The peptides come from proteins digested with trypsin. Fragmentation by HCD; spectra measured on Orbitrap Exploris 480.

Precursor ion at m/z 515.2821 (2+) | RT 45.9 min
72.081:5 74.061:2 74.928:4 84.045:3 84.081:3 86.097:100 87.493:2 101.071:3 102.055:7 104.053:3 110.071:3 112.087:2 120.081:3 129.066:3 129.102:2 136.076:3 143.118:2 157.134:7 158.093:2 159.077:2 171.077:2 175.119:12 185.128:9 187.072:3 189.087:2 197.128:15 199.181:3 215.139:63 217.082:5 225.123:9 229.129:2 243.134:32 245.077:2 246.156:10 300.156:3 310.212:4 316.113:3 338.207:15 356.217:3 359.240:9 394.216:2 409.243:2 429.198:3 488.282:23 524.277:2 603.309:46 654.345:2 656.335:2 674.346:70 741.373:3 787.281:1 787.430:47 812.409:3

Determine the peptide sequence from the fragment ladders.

Given a precursor m/z of 515.2821 and a charge of 2+, the neutral mass equals 1028.550 Da.

y-ion series, C-terminus onward, starting at 19.018 (water plus a proton):
y1 175.119: +156.101 = R
y2 246.156: +71.037 = A
y3 359.240: +113.084 = L/I
y4 488.282: +129.042 = E
y5 603.309: +115.027 = D
y6 674.346: +71.037 = A
y7 787.430: +113.084 = L/I
Gap from the last y ion to MH+: 242.13 = possibly E + L/I, or K + N (order not shown)

From a start of one proton (1.007), the b ions read from the N-terminal end:
b2 243.134: +242.127 = possibly E + L/I, or K + N (order not shown)
b3 356.217: +113.083 = L/I

That gives [gap 242.127]LADELAR; these steps do not settle the rest. I and L are not distinguished.

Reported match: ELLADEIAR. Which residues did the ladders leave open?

EL weighs 242.127, for the gap of 242.127.
Calculated mass 1028.550 Da; observed 1028.550 Da.

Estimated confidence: 0.99
Peak identities:
Imm-E-18: 84.045
Imm-L/I: 86.097
a(1): 102.055
Imm-R-17: 112.087
internal LA-28: 157.134
y(1)-17: 158.093
internal AD-28: 159.077
y(1): 175.119
internal LA: 185.128
internal AD: 187.072
a(2): 215.139
internal DE-28: 217.082
b(2)-18: 225.123
y(2)-17: 229.129
b(2): 243.134
internal DE: 245.077
y(2): 246.156
internal LAD: 300.156
internal ADE: 316.113
b(3)-18: 338.207
b(3): 356.217
y(3): 359.240
y(7)^2: 394.216
b(4)-18: 409.243
internal LADE: 429.198
y(4): 488.282
y(5): 603.309
y(6)-18: 656.335
y(6): 674.346
y(7): 787.430